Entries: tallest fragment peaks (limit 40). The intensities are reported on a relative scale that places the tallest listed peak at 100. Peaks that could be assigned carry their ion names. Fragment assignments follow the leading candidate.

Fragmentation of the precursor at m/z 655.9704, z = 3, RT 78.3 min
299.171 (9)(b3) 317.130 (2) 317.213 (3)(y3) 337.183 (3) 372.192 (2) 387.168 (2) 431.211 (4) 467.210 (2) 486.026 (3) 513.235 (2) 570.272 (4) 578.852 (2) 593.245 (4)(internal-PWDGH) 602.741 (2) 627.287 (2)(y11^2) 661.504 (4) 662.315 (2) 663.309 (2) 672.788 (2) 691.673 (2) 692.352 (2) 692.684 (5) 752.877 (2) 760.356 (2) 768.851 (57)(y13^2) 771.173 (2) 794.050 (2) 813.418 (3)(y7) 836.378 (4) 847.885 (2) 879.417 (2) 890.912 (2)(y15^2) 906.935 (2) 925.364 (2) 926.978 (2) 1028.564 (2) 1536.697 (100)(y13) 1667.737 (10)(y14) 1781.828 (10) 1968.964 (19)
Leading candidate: ANLMPWDGHMSFFDIGK
ID confidence: 90%
Mods: none
Formula: C90H128N22O24S2
Precursor mass error: -1.0 ppm
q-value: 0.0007
Cleavage: one end was not made by the enzyme
Order not fixed by the main ion series: A1-N2, P5-W6, D7-M10, S11-D14, I15-K17

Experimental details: The origin of the sample is Flavobacterium johnsoniae. The sample: medium: CYE medium. Proteolytic enzyme: trypsin. Acquisition instrument: timsTOF Pro.